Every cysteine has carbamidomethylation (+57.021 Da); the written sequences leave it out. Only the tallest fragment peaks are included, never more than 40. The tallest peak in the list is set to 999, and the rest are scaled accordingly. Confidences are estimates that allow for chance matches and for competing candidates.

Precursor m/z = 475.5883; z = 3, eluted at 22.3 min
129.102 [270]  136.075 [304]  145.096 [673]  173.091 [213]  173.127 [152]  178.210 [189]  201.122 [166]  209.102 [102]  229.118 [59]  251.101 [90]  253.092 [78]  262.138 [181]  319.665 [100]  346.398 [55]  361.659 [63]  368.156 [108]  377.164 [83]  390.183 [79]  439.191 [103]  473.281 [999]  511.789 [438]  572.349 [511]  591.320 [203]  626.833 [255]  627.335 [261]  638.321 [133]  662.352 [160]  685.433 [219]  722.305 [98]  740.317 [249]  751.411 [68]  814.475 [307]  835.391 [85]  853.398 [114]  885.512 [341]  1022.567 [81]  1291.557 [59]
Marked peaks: {"473.28": "y4", "572.35": "y5", "685.43": "y6", "814.48": "y7", "885.51": "y8", "1022.57": "y9", "511.79": "y9^2+", "626.83": "y11^2+", "662.35": "y12^2+", "173.09": "b2", "740.32": "b7", "853.40": "b8", "722.31": "b7-H2O", "361.66": "b7-H2O^2+", "835.39": "b8-H2O", "145.10": "a2", "209.10": "HA internal", "368.16": "TEH internal", "439.19": "ATEH internal", "627.34": "y11^2+ iso1"}
Rank 1: TATEHAELVGQLR [very strong, 99%]
PTMs: none | Elemental formula: C60H101N19O21 | Monoisotopic mass: 1423.7419 Da | Precursor mass error: +0.8 ppm | Cleavages seen: 8 of 12 | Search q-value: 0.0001 | Protein match: Transferase (MSMEG_0422, A0QPJ7) | Residues: 129-141 | Stretches of unproven order: T3-E4, G10-R13

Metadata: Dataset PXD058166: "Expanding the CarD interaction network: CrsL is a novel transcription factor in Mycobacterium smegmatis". Organism: Mycolicibacterium smegmatis. Conditions of this sample: material: cells; genotype: ApeB-FLAG; treatment: anhydrotetracycline induction; dose: 10 ng/mL anhydrotetracycline; time: stationary phase (24 h); medium: Middlebrook 7H9 with 0.2% glycerol and 0.05% Tween 80; extract: anti-FLAG immunoprecipitation eluate. Digestion protease: trypsin. Spectra from Orbitrap Fusion Lumos, fragmentation method HCD.